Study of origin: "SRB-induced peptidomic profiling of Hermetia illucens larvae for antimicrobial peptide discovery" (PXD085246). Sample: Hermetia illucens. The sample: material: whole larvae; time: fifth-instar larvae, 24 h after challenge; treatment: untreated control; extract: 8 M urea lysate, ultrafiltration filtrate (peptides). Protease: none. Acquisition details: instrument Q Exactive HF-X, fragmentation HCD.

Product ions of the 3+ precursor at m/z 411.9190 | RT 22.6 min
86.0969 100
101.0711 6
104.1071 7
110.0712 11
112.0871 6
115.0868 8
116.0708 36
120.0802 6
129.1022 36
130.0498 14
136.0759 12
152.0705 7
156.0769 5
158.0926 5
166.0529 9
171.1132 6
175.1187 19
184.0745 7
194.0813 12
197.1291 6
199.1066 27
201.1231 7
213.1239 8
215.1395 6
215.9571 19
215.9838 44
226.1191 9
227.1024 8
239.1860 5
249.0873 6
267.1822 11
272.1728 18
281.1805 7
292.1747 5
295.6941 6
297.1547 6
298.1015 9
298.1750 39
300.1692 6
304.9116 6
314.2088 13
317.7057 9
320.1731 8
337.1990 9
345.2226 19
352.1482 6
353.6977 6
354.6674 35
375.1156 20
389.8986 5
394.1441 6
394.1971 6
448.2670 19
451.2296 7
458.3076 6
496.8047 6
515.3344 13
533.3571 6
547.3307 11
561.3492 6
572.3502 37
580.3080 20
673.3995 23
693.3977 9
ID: RYKLTGGLAVR
Reliability: 99%
Also possible: n/a
Mods: none
Monoisotopic mass: 1232.7353 Da
Mass error: -0.1 ppm
Intensity explained: 36%
Backbone bonds with an ion: 8 of 10
Measured neutral mass: 1232.735 Da
Order not fixed by the main ion series: R1-Y2, A9-V10
What each peak is:
y1	175.12
y3	345.22
y4	458.31
y5	515.33
y6	572.35
y7	673.40
y7^2	337.20
b2	320.17
b3	448.27
b4	561.35
b4^2	281.18
y1-NH3	158.09
b4-H2O^2	272.17
a2	292.17
a4	533.36
immonium L/I	86.10
immonium R-NH3	112.09
immonium Y	136.08